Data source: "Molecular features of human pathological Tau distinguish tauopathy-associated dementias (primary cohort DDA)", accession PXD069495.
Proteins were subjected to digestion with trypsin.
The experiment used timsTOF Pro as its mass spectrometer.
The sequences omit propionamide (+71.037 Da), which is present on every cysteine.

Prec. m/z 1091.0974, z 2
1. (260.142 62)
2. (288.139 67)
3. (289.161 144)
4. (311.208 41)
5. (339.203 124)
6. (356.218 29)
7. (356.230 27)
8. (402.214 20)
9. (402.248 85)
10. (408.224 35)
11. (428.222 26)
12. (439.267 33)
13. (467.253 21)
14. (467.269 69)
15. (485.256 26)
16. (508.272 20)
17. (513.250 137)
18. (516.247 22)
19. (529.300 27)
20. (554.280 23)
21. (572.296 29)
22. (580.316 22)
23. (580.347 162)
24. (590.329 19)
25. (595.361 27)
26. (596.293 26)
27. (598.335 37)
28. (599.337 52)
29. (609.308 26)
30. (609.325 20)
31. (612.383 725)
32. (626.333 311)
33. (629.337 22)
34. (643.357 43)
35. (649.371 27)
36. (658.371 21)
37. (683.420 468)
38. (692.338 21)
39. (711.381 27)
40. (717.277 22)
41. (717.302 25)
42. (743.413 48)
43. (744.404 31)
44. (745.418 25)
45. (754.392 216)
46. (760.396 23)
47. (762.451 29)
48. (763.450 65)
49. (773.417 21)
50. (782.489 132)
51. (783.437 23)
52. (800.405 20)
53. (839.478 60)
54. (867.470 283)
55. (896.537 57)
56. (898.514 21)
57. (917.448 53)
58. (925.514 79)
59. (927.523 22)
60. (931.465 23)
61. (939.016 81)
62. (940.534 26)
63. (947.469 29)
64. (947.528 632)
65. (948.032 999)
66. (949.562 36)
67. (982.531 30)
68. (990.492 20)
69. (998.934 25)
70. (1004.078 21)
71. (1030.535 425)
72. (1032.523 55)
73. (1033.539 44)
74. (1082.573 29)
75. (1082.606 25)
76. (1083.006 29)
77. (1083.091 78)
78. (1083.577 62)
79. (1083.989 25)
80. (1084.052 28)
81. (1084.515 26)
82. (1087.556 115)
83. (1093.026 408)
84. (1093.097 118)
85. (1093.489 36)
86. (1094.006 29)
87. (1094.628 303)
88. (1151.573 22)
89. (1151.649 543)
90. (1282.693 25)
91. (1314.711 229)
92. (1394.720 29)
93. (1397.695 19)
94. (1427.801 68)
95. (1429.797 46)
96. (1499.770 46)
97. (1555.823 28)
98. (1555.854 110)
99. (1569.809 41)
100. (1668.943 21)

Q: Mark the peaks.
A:
a2 260.14
b2 288.14
y2 289.16
internal-LPQ 339.20
y3 402.25
a4 485.26
b4 513.25
internal-PQIQL 580.35
y5-NH3 595.36
a5 598.34
b5-NH3 609.31
y5 612.38
b5 626.33
y6 683.42
internal-PQIQLY 743.41
b6 754.39
y7 782.49
a7 839.48
b7 867.47
y8 896.54
y17-NH3^2 939.02
y17^2 947.53
y17^2 iso1 948.03
y18^2 1004.08
b8 1030.54
p-NH3^2 1082.57
b9 1087.56
y10 1094.63
y11 1151.65
y12 1314.71
y13 1427.80
y14 1555.85
b14 1569.81
y15 1668.94

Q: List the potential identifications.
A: CLPQIQLYGPTNVAPIINR (confidence 0.99)

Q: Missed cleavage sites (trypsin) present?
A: No missed cleavages.

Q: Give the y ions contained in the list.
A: y2, y3, y5, y6, y7, y8, y10, y11, y12, y13, y14, y15, y17 and y18.

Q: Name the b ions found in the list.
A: b2, b4, b5, b6, b7, b8, b9 and b14.

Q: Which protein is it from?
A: Copine-6 (CPNE6, O95741), residues 400 to 418.